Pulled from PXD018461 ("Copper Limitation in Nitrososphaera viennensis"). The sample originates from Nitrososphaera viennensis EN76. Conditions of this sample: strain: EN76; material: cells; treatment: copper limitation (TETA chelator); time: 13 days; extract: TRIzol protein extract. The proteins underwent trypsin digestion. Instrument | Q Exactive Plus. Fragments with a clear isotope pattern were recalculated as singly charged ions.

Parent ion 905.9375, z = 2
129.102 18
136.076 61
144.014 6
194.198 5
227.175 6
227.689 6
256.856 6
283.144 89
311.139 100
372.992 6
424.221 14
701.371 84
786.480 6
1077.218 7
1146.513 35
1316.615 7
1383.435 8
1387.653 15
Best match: FYLAGLSENDPFFYK (very likely)
Intensity explained: 88%
Bond coverage: 5 of 14
Protein: Uncharacterized protein (NVIE_029330, A0A060HUW3)
Residues: 101-115
Species: Nitrososphaera viennensis
Precursor neutral mass: 1809.860 Da
Fragment ions:
  129.102 y1-H2O
  136.076 immonium Y
  283.144 a2
  311.139 b2
  424.221 b3
  701.371 y5
  1146.513 y9
  1316.615 y11
  1387.653 y12